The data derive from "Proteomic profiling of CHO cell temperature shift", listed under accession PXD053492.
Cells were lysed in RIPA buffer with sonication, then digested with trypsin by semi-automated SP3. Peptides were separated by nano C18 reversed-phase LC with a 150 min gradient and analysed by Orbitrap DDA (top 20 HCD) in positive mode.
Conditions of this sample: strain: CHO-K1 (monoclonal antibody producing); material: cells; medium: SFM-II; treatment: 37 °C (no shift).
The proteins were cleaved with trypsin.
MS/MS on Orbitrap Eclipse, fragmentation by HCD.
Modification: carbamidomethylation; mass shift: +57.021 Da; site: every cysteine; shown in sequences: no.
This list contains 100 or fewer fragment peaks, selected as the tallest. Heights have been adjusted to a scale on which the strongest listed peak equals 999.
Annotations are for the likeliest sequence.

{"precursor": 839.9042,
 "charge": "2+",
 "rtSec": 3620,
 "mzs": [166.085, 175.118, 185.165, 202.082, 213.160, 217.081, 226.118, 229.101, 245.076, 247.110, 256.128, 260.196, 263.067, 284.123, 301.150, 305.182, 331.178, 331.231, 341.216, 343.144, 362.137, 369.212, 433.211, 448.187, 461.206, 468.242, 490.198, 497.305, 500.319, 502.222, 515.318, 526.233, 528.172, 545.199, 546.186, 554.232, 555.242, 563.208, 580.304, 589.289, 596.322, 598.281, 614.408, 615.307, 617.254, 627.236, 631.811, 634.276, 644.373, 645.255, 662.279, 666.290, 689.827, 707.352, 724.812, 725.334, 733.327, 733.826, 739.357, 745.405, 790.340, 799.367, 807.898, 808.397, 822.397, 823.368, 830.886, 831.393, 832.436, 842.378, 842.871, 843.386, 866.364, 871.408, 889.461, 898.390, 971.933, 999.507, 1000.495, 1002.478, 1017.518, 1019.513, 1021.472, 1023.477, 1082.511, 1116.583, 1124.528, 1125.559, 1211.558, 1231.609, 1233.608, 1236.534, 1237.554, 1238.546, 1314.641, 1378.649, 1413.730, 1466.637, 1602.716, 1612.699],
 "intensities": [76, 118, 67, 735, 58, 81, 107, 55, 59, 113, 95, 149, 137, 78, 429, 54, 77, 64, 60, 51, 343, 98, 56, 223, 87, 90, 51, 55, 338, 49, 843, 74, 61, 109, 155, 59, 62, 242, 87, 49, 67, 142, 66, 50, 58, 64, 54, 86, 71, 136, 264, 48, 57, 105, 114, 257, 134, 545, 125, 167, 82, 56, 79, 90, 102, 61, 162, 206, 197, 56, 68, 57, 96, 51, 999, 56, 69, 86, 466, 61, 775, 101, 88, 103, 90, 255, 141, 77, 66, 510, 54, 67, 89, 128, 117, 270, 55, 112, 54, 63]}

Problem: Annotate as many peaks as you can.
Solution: 889.46 [y9] | 515.32 [y5] | 1017.52 [y10] | 202.08 [b2] | 1231.61 [y12] | 1000.50 [y10-NH3] | 301.15 [b3] | 362.14 [VM(ox)D internal] | 1378.65 [y13] | 662.28 [b6] | 1116.58 [y11] | 563.21 [b5] | 448.19 [b4] | 831.39 [prec-NH3++] | 832.44 [y8] | 745.41 [y7] | 830.89 [prec-H2O++] | 546.19 [b5-NH3] | 260.20 [y2] | 598.28 [b6-CH4SO] | 263.07 [M(ox)D internal] | 645.26 [b6-NH3] | 739.36 [y14++] | 1314.64 [y13-CH4SO] | 247.11 [VM(ox) internal] | 545.20 [b5-H2O] | 369.21 [PSAI internal] | 256.13 [PSA internal] | 808.40 [prec-CH4SO++ 13C] | 461.21 [VM(ox)DV internal] | 999.51 [y10-H2O] | 790.34 [b7] | 807.90 [prec-CH4SO++] | 284.12 [b3-NH3] | 331.23 [y3] | 689.83 [y13++] | 497.31 [y5-H2O] | 490.20 [M(ox)DVQ internal]

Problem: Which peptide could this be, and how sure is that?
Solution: {"SNVM(ox)DVQGSTEPSAIK": "90%"}

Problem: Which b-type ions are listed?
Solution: b2, b3, b4, b5, b6 and b7.